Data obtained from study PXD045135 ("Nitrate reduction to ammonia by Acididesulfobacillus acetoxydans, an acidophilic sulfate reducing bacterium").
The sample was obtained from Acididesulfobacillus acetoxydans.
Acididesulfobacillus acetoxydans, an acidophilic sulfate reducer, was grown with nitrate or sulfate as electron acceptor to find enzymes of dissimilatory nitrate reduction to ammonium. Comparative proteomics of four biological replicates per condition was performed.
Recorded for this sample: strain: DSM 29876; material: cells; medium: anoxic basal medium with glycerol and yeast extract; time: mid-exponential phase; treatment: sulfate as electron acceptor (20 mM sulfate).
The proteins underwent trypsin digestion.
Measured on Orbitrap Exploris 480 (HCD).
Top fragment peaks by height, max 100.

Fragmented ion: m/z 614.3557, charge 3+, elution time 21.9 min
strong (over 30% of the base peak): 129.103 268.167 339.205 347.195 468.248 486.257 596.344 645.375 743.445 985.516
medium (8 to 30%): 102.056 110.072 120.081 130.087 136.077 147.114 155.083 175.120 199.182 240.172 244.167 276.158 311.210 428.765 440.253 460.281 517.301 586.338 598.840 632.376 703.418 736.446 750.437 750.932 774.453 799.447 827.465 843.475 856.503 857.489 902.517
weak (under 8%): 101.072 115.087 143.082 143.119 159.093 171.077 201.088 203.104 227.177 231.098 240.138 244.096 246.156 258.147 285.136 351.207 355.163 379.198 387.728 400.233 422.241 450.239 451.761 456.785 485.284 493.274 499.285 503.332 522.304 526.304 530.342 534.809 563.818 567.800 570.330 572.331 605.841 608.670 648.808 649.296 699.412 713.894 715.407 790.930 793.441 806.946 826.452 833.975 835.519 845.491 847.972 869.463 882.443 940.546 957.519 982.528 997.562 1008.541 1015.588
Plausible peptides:
* FIRIDPGGEIETRPIK (prob. 0.90)
Modified residues: none
Calculated monoisotopic mass: 1840.0207 Da
Precursor error: +13.3 ppm
Explained intensity: 22%
Order not fixed by the main ion series: F1-I2, R3-I4, P6-G7, G8-E9, E11-I15
What each peak is: 147.11 y1; 743.45 y6; 428.77 y7^2; 598.84 y11^2; 790.93 y14^2; 530.34 b4; 645.38 b5; 799.45 b7; 400.23 b7^2; 985.52 b9; 847.97 b15^2; 129.10 y1-H2O; 130.09 y1-NH3; 957.52 a9; 608.67 p-NH3^3; 102.06 immonium E; 120.08 immonium F
Further peaks fit a co-eluting peptide: KKDVLDQLGAAAETVKR, charge 3, m/z 614.69; its peaks: 175.12 y1; 503.33 y4; 632.38 y5; 699.41 b6; 703.42 y6; 774.45 y7; 827.47 b7; 845.49 y8; 940.55 b8; 1015.59 y10